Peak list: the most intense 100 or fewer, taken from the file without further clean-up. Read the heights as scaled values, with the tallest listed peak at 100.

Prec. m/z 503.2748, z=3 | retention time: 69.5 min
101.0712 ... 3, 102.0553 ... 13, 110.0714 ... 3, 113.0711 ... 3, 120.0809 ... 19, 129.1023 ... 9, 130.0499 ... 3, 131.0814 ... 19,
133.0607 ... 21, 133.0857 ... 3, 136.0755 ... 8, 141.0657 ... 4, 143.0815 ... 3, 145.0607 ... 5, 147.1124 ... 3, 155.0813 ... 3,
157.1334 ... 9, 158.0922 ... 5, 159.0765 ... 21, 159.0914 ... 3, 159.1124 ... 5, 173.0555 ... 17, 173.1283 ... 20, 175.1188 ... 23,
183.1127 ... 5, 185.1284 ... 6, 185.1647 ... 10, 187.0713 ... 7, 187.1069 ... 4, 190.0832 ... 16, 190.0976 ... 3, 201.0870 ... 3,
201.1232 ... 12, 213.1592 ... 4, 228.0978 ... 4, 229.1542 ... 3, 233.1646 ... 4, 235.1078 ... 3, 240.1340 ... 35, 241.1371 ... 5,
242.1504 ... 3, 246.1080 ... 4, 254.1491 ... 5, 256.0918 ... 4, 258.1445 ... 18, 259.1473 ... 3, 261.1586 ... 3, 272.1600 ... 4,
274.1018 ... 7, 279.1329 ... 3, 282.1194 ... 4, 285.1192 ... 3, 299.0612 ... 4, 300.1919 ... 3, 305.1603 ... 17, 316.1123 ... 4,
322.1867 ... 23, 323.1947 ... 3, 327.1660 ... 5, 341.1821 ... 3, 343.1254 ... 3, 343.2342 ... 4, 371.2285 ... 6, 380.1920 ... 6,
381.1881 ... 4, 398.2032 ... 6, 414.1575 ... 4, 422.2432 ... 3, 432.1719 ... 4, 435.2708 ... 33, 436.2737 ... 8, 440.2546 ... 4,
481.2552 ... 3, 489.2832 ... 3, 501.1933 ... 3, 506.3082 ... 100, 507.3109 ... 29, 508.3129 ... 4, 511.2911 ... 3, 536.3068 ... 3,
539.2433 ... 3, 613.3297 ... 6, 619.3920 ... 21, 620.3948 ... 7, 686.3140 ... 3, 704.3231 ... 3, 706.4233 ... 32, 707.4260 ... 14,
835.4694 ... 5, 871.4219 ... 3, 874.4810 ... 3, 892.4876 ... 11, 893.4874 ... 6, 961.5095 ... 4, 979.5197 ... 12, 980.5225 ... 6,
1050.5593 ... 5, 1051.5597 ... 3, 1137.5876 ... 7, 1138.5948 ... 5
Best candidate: ASVISASGESIAIFR
Reliability: 99%
Next best: none
Calculated mass: 1506.8042 Da | Backbone bonds with an ion: 13 of 14 | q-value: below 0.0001 | Observed mass: 1506.803 Da
Matched peaks:
| m/z | ion |
|---|---|
| 506.3082 | y4+ |
| 240.1340 | b3-H2O+ |
| 435.2708 | y3+ |
| 706.4233 | y6+ |
| 507.3109 | y4+ 13C |
| 322.1867 | y2+ |
| 175.1188 | y1+ |
| 159.0765 | b2+ |
| 619.3920 | y5+ |
| 173.1283 | IS-CO internal |
| 131.0814 | a2+ |
| 120.0809 | imm. F |
| 258.1445 | b3+ |
| 305.1603 | y2-NH3+ |
| 707.4260 | y6+ 13C |
| 102.0553 | imm. E |
| 979.5197 | y9+ |
| 201.1232 | IS internal |
| 892.4876 | y8+ |
| 185.1647 | VI-CO internal |
| 157.1334 | IA-CO internal |
| 436.2737 | y3+ 13C |
| 620.3948 | y5+ 13C |
| 1137.5876 | y11+ |
| 274.1018 | SGE internal |
| 187.0713 | GE internal |
| 185.1284 | IA internal |
| 980.5225 | y9+ 13C |
| 371.2285 | b4+ |
| 893.4874 | y8+ 13C |
| 254.1491 | ISA-H2O internal |
| 158.0922 | y1-NH3+ |
| 183.1127 | IS-H2O internal |
| 145.0607 | SG internal |
| 835.4694 | y7+ |
| 1050.5593 | y10+ |
| 1138.5948 | y11+ 13C |
| 159.1124 | SV-CO internal |
| 241.1371 | b3-H2O+ 13C |
| 256.0918 | SGE-H2O internal |
| 141.0657 | b2-H2O+ |
| 246.1080 | SAS internal |
| 213.1592 | VI internal |
| 272.1600 | ISA internal |
| 508.3129 | y4+ 13C2 |
| 233.1646 | IF-CO internal |
| 343.2342 | a4+ |
| 440.2546 | b5-H2O+ |
| 187.1069 | SV internal |
| 961.5095 | y9-H2O+ |
| 228.0978 | SAS-H2O internal |
| 874.4810 | y8-H2O+ |
| 261.1586 | IF internal |
| 511.2911 | b6-H2O+ |
| 489.2832 | y4-NH3+ |
| 1051.5597 | y10+ 13C |
| 300.1919 | SVI internal |
| 871.4219 | b10-H2O+ |
| 259.1473 | b3+ 13C |
| 481.2552 | y9-H2O++ |

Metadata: In terms of species, the sample is from Drosophila melanogaster. Proteins were subjected to digestion with trypsin. The measurements used Q Exactive as the mass spectrometer and HCD for fragmentation.